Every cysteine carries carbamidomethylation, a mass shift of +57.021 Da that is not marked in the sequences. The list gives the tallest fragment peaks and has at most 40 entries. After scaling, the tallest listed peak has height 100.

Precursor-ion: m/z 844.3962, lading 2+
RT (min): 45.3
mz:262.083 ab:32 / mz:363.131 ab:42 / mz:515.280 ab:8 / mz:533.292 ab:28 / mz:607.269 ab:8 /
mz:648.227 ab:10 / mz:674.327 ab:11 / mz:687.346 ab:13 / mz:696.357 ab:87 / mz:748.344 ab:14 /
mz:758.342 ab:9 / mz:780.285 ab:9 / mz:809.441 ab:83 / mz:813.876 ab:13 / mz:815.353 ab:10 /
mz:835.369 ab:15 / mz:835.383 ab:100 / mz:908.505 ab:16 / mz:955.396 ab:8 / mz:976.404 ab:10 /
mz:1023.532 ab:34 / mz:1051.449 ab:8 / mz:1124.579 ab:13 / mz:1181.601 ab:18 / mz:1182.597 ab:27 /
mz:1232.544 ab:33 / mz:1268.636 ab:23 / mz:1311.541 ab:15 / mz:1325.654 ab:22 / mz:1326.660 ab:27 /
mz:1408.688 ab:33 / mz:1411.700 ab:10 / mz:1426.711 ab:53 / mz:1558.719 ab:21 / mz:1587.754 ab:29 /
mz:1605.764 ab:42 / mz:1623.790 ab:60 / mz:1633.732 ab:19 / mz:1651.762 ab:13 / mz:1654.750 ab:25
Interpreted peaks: 533.292: y(5)+, 696.357: y(6)+, 809.441: y(7)+, 908.505: y(8)+, 1023.532: y(9)+, 1124.579: y(10)+, 1181.601: y(11)+, 1268.636: y(12)+, 1325.654: y(13)+, 1426.711: y(14)+, 262.083: b(2)+, 363.131: b(3)+, 780.285: b(8)+, 515.280: y(5)-H2O+, 1408.688: y(14)-H2O+, 648.227: b(7)-NH3+, 815.353: b(9)-CH4SO+, 835.383: p-H2O++, 1326.660: y(13)+ iso1
ID: M[Oxidation]NTGSGTDVIYADSLK
How sure: 99%
Close rivals: n/a
Calculated monoisotopic mass: 1686.7771 Da
Mass error: +0.5 ppm
Matched intensity: 62%
Backbone bonds with an ion: 10 of 15
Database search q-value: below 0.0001
Observed mass: 1686.778 Da

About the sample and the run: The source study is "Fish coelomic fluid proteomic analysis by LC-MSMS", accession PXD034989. Protease used: trypsin. The mass spectrometer used for acquisition was timsTOF Pro.